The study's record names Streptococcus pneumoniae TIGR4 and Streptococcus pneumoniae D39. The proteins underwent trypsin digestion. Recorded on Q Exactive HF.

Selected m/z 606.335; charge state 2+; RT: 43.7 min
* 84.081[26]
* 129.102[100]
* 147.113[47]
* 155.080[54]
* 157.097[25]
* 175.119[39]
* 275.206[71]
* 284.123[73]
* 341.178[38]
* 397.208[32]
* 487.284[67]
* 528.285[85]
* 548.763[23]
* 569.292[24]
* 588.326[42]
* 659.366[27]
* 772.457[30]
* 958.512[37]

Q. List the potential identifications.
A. {"GVPGELATPDKK": "almost certain, 99%"}

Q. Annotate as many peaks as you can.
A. y1+ at 147.113, y2+ at 275.206, y4+ at 487.284, y5+ at 588.326, y6+ at 659.366, y7+ at 772.457, y9+ at 958.512, y10++ at 528.285, b2+ at 157.097, a2+ at 129.102, PG internal at 155.080, PGE internal at 284.123, PDK internal at 341.178, PGEL internal at 397.208, PGELAT internal at 569.292, immonium K-NH3 at 84.081